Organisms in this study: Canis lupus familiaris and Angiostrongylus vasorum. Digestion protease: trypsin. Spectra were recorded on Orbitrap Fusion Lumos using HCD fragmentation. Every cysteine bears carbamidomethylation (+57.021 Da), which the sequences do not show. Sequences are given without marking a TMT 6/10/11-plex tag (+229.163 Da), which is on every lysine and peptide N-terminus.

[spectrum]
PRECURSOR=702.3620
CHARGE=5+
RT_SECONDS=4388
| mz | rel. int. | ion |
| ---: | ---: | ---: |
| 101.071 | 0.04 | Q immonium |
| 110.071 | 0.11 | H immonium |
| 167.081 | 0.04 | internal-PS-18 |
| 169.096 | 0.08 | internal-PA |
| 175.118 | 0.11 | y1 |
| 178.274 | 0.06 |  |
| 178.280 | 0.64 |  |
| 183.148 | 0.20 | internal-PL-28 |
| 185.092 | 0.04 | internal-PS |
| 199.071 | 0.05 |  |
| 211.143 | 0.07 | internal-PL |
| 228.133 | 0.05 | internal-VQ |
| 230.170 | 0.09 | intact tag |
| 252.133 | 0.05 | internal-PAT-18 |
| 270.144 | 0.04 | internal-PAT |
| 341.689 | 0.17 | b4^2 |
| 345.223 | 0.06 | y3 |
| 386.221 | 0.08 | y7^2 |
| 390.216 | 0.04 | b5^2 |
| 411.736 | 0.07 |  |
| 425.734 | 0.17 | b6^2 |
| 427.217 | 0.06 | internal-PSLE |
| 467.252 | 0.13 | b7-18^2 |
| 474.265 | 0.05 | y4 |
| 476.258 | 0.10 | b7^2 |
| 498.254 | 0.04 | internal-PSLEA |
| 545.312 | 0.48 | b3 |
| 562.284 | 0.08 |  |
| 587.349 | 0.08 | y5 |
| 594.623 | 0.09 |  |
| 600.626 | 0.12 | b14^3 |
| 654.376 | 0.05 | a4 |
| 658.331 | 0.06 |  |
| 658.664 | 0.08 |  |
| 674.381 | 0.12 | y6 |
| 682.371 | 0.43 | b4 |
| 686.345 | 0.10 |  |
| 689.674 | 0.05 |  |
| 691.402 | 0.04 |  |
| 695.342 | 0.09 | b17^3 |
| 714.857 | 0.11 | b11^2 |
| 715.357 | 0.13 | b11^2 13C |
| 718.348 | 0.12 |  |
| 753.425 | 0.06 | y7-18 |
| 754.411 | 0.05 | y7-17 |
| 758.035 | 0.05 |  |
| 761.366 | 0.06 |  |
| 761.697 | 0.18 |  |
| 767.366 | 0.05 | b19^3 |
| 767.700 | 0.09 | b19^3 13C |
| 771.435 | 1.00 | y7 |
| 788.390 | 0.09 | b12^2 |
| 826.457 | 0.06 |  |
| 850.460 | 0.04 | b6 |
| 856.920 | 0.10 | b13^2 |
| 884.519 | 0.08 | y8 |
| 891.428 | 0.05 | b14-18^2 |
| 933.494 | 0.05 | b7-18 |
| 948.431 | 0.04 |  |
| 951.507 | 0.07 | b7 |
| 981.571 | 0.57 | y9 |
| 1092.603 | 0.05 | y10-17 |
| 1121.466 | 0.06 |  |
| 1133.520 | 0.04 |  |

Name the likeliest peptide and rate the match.
#1 SLDHPATPQHDFHSVGQSEVQPLPSLEAVR (99%)

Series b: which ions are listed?
b3, b4, b5, b6, b7, b11, b12, b13, b14, b17 and b19.